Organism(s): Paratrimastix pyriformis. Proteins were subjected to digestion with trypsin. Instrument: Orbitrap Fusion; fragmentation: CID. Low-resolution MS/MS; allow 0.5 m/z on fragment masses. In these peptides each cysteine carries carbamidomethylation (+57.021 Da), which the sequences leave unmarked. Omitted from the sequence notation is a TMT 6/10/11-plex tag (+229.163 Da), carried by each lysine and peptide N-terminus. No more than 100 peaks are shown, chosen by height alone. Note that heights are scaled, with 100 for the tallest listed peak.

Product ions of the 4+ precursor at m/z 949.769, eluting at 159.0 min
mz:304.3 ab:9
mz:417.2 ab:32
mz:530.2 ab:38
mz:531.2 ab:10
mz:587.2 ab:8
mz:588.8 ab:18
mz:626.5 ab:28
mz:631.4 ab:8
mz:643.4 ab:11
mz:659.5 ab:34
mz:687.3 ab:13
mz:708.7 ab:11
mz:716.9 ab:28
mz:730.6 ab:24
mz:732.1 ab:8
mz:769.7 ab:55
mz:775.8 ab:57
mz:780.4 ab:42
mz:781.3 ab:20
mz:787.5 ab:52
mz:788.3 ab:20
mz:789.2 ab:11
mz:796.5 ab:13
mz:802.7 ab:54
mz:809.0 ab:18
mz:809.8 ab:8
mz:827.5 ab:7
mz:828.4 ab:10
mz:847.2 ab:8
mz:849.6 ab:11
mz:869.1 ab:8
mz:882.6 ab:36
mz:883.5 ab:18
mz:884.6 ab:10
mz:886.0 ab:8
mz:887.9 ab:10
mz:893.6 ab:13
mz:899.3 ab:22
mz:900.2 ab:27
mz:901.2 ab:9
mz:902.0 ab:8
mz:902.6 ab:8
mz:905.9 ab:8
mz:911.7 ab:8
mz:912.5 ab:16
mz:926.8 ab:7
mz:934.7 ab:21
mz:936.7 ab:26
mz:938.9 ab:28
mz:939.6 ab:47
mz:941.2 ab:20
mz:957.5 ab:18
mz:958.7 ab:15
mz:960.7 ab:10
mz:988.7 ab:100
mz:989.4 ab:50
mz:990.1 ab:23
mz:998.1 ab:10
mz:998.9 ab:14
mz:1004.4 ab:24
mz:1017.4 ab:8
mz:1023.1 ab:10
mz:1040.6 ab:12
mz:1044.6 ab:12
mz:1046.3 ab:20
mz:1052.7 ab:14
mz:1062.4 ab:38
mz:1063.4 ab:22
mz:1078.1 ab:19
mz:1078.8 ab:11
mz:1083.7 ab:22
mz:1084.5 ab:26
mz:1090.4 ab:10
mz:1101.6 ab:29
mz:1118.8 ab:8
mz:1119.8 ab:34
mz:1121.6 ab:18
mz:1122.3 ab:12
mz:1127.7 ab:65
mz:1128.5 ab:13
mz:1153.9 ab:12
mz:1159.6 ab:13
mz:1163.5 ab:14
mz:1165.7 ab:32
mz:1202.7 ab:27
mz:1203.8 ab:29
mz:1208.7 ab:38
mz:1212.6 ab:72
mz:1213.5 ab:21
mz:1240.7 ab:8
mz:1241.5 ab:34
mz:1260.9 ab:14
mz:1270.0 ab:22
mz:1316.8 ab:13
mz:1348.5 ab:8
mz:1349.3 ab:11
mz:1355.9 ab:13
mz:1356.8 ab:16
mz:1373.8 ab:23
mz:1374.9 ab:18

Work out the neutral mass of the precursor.
A neutral mass of 3795.047 Da follows from (m/z − 1.00728) × 4.

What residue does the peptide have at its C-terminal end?
Arginine [R].

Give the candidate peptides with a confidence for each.
KLADNCTGLQGFLVFNSVGGGTGSGLGSLLLER
How sure: confident

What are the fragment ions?
988.7 b14++, 1212.6 b18++, 787.5 y7+, 780.4 y17++ or b10++, 1062.4 b15++, 530.2 y4+, 882.6 b12++ or y8-H2O+, 417.2 y3+, 1101.6 y11+, 1202.7 y12+, 730.6 y6+, 1373.8 y15+, 788.3 y7+ isotope, 957.5 y9+, 1374.9 y15+ isotope, 809.0 b11++, 1316.8 y14+, 1044.6 y10+, 643.4 y5+, 960.7 y20++, 531.2 y4+ isotope, 304.3 y2+, 631.4 b7++, 1240.7 b19++

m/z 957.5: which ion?
m/z: 957.5 | Ion: y9+ | Description: the last 9 residues (GLGSLLLER), charge 1+